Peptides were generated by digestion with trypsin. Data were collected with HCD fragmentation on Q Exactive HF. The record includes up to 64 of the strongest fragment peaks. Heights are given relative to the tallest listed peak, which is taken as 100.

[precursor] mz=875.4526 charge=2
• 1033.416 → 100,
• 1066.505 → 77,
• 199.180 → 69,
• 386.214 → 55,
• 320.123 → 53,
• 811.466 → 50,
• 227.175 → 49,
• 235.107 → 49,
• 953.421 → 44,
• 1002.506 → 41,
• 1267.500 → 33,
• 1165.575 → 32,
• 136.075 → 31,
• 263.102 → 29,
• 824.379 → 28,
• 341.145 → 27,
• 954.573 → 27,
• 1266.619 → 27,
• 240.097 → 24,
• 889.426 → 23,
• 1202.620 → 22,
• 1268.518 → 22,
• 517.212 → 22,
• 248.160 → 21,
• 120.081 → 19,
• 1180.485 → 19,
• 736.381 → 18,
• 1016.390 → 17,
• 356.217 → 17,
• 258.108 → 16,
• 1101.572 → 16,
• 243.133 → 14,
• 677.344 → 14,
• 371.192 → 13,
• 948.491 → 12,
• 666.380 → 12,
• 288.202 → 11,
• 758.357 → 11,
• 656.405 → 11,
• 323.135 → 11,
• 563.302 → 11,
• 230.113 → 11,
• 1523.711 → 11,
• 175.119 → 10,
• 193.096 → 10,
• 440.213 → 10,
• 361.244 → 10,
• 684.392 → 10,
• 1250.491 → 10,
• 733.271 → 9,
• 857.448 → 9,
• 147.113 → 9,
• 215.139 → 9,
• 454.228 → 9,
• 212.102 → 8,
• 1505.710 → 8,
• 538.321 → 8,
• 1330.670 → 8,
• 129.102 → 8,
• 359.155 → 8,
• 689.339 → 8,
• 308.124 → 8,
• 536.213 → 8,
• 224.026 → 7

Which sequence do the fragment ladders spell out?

The precursor is at m/z 875.4526, its charge is 2+, and its neutral mass is 1748.891 Da.

y ladder as read from the C-terminus, with water plus a proton (19.018) as the base:
y1 147.113: +128.095 = K
y2 248.160: +101.047 = T
y3 361.244: +113.084 = L/I
y5 563.302: +202.058 = a gap (could be A + M, or D + S, in either order)
y6 677.344: +114.042 = N
y7 824.379: +147.035 = M(+15.99)
y8 953.421: +129.042 = E
y9 1066.505: +113.084 = L/I
y10 1165.575: +99.070 = V
y11 1266.619: +101.044 = T
y13 1523.711: +257.092 = a gap (could be C(+57.02) + P, or E + Q, in either order)
Delta mass, final y ion to intact peptide (MH+): 226.19 = maybe L/I + L/I

Beginning at a proton (1.007), read the b ions from the N-terminus:
b2 227.175: +226.168 = maybe L/I + L/I
b3 356.217: +129.042 = E
b? 684.392: +328.175 = an open gap

Across the two ladders, b 356.217 to the complement of y 1266.619: 128.07 = Q

From these steps alone: [gap 226.168]EQTVLEM(ox)N[gap 202.058]LTK. Read L as L or I.

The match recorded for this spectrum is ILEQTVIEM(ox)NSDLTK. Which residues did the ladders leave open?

IL accounts for the 226.168 gap (calc. 226.168).
SD accounts for the 202.058 gap (calc. 202.059).
Its calculated mass is 1748.887 Da, and the precursor gives 1748.891.

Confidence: almost certain, 99%
Peak labels: y9 at 1066.505, a2 at 199.180, b2 at 227.175, y8 at 953.421, y9-CH4SO at 1002.506, y10 at 1165.575, y7 at 824.379, int EQT-H2O at 341.145, y11 at 1266.619, y8-CH4SO at 889.426, y11-CH4SO at 1202.620, y2 at 248.160, b3 at 356.217, y10-CH4SO at 1101.572, y6 at 677.344, int LEQ at 371.192, b6-H2O at 666.380, y5 at 563.302, y13 at 1523.711, y3 at 361.244, b6 at 684.392, y1 at 147.113, y13-H2O at 1505.710, y1-H2O at 129.102, int EQT at 359.155